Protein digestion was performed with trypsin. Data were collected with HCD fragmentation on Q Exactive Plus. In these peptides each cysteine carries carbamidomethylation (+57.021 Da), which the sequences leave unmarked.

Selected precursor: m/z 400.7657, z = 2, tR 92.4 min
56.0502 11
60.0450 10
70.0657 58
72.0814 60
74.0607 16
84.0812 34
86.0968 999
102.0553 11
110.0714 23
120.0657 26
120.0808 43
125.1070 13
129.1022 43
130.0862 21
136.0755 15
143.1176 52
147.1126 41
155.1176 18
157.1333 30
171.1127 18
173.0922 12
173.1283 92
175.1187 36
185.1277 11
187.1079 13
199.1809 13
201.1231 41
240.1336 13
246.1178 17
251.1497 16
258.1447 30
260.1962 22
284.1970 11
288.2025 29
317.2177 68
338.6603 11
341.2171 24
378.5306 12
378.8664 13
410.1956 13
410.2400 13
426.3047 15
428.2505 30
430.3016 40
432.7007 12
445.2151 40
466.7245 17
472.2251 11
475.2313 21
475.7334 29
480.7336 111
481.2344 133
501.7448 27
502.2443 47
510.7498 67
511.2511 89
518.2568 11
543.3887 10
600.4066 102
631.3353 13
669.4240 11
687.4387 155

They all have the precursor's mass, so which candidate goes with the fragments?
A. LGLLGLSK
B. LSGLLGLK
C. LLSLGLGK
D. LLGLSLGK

Candidate B. Number of matched b and y ions: 4 for A, 9 for B, 3 for C and 4 for D.

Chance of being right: 0.99
Fragment matches:
60.05	imm. S
84.08	imm. K-NH3
86.10	imm. L/I
129.10	y1-H2O
130.09	y1-NH3
143.12	internal GL-CO
147.11	y1
171.11	internal GL
173.13	a2
201.12	b2
240.13	b3-H2O
258.14	b3
260.20	y2
284.20	internal GLL
317.22	y3
341.22	internal GLLG
430.30	y4
543.39	y5
600.41	y6
669.42	y7-H2O
687.44	y7